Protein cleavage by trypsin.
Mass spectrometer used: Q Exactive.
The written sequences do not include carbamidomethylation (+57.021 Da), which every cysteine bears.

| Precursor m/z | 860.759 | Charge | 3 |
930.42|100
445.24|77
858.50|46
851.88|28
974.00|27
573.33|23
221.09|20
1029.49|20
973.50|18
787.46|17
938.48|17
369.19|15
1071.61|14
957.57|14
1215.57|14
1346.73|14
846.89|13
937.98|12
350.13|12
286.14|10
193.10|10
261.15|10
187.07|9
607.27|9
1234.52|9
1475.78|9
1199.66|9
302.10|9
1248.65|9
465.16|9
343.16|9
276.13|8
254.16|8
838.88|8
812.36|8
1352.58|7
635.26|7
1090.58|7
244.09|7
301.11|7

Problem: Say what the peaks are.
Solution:
261.15 y2
445.24 y4
573.33 y5
787.46 y7
858.50 y8
957.57 y9
1071.61 y10
1199.66 y11
1346.73 y12
1475.78 y13
937.98 y17^2
973.50 y18^2
221.09 b2
350.13 b3
465.16 b4
635.26 b6
1234.52 b12
193.10 a2
607.27 a6
187.07 internal GE
244.09 internal EN
276.13 internal FQ
286.14 internal DGL
301.11 internal GEN
302.10 internal GED
343.16 internal ENV
938.48 y17^2 iso1
974.00 y18^2 iso1

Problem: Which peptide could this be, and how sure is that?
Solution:
#1 YGEDGLAGENVEFQNVATLKPSNK (prob. 99%)

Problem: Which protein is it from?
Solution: DNA-directed RNA polymerase subunit (POLR2A, A0A671VS92), residues 889 to 912.

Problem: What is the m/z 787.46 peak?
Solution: Ion: y7. m/z: 787.46. Corresponds to the last 7 residues (TLKPSNK), charge 1+.

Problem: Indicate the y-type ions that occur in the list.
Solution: y2, y4, y5, y7, y8, y9, y10, y11, y12, y13, y17 and y18.

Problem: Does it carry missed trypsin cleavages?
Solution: The peptide contains none.